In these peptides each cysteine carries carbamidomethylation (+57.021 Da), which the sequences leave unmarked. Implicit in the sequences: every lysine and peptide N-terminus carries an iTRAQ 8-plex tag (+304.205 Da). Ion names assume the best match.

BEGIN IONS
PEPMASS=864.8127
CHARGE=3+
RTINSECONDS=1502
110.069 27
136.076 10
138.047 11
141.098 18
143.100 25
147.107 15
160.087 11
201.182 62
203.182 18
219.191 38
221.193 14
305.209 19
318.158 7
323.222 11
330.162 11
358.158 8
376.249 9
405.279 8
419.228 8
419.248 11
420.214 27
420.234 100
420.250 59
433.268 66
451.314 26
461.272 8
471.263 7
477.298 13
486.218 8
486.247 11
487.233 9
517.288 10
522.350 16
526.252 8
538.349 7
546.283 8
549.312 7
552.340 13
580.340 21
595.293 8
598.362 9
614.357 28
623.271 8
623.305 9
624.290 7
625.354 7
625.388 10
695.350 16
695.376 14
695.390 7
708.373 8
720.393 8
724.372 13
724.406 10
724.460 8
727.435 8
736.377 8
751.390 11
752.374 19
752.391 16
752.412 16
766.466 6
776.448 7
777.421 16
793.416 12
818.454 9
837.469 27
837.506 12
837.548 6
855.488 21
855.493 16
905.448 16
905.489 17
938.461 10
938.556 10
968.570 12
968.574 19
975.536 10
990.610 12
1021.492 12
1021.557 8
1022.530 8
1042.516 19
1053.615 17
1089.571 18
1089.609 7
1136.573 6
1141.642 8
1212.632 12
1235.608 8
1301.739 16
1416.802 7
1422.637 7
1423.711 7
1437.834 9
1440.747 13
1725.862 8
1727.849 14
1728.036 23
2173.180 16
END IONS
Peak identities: 451.314 (y1), 538.349 (y2), 625.388 (y3), 724.460 (y4), 837.548 (y5), 1053.615 (y7), 1437.834 (y11), 2173.180 (y17), 420.234 (b1), 517.288 (b2), 614.357 (b3), 777.421 (b4), 1042.516 (b6), 1212.632 (b8), 1440.747 (b10), 461.272 (y6-NH3 2+), 625.354 (y9-H2O 2+), 1423.711 (b10-NH3), 975.536 (b15-H2O 2+), 736.377 (int(PPYQHI)), 110.069 (imm H), 136.076 (imm Y)
Interpretation: DPPYQHIGIDVN(+0.98)TLVSSK (prob. 75%) or DPPYQHIGIDVNTLVSSK as its M+1 isotope (prob. 25%)
From protein: Legume lectin domain-containing protein (Ahy_A09g041435, A0A445BCS5); Residues: 443-460; Organism: Arachis hypogaea

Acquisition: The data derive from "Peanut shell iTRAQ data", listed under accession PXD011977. The sample derives from Arachis hypogaea. The sample: run type: fraction series; material: shell; extract: high-pH reversed-phase peptide fraction; itraq channels: mixed treatment conditions. Proteolysis: trypsin. What were the spectra measured on? TripleTOF 5600.